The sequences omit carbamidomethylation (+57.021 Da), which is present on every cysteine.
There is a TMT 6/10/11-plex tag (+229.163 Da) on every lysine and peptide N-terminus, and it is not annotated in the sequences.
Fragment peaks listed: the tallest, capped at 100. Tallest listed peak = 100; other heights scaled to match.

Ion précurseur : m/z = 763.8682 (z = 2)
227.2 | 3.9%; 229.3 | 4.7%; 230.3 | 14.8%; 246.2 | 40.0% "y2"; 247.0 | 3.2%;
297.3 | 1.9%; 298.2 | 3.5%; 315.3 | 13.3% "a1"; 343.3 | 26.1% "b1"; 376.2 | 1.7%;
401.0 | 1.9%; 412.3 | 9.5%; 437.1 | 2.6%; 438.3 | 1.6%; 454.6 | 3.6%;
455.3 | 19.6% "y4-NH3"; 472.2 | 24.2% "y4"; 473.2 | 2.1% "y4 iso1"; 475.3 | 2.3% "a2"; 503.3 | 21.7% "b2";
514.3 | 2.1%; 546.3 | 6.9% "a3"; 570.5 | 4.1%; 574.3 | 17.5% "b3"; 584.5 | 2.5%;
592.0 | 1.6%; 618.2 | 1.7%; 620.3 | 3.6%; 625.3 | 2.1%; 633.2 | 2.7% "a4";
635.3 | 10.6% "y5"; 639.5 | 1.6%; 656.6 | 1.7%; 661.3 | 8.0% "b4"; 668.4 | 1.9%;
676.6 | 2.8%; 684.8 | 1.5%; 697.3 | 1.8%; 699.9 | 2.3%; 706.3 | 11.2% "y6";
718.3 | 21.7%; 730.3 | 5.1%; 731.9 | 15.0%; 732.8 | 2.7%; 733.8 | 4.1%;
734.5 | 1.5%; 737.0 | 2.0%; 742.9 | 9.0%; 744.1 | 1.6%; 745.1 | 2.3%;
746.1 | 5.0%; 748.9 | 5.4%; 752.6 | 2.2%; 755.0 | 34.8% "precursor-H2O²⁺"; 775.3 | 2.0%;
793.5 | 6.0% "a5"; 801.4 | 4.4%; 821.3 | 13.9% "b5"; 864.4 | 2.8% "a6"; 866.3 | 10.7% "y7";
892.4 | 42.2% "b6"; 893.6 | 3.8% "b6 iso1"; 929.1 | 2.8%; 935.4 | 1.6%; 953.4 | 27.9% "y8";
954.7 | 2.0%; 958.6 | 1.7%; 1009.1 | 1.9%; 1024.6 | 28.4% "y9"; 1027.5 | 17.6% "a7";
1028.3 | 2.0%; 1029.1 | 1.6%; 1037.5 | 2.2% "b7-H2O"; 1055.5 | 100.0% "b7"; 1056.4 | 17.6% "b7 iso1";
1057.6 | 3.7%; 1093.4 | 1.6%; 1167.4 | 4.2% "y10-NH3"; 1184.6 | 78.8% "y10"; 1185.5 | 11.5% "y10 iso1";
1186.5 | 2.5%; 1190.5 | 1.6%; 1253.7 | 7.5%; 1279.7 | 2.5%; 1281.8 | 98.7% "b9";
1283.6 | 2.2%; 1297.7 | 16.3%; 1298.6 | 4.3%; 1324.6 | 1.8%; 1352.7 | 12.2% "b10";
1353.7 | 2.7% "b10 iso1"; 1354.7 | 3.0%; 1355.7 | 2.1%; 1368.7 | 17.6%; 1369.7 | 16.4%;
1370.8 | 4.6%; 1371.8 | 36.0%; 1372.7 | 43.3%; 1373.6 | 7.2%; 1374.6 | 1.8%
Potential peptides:
- ICASCAYPQ(deam)AR: secure
Chemical formula: C61[13C]4H104N17[15N]O20S2 | Monoisotopic mass: 1525.7220 Da | Intensity explained: 67% | Bonds covered: 9 of 10 | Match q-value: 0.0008 | Protein: Ribosomal protein L37 (PAPYR_5387, A0ABQ8UJ75) | Taxon: Paratrimastix pyriformis | Precursor neutral mass: 1525.722 Da

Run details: organism=Paratrimastix pyriformis. Conditions of this sample: material: cells; tmt channels: differential centrifugation subcellular fractions (LOPIT). Proteins were subjected to digestion with trypsin. The mass spectrometer used was Orbitrap Fusion, with CID as the fragmentation method. Expect fragment mass errors of up to 0.5 m/z.